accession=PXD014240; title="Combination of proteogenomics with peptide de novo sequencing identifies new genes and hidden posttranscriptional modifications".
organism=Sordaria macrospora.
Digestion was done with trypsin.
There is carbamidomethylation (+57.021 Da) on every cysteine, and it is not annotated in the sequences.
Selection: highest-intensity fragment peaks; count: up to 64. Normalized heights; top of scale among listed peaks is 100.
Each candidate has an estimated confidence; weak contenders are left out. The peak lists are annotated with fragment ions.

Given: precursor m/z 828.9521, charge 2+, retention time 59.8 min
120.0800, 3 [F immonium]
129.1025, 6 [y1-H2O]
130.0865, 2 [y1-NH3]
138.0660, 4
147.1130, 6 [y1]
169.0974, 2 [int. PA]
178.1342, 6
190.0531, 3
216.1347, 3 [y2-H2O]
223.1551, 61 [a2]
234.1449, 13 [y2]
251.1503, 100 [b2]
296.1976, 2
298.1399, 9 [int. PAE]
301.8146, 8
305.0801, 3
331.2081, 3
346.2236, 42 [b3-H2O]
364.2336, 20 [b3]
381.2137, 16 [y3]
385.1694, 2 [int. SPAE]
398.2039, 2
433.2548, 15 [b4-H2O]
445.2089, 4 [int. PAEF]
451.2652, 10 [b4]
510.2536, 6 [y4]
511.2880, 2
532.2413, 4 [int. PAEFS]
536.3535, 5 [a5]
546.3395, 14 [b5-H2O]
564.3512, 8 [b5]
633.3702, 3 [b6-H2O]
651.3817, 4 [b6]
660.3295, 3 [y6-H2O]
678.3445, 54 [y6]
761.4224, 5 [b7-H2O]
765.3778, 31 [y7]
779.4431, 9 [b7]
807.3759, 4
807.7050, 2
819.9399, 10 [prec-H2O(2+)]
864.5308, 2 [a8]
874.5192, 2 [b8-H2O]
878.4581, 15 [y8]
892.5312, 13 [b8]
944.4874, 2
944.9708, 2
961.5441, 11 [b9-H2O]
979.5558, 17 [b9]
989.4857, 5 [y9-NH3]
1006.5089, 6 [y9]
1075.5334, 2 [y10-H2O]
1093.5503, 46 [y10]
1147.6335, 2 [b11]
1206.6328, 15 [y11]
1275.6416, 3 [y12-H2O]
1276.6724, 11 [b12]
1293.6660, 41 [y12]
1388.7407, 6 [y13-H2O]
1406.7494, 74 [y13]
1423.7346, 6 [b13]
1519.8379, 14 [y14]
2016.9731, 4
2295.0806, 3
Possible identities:
- HLLSISQLSPAEFSK [0.99]
Chemical formula: C75H121N19O23 | Theoretical neutral mass: 1655.8883 Da | Precursor error: +0.8 ppm | Intensity explained: 94% | Bonds covered: 13 of 14 | Protein match: Ornithine carbamoyltransferase, mitochondrial (SMACR_02389, A0A8S8ZQK0) | Residues: 33-47 | Species: Sordaria macrospora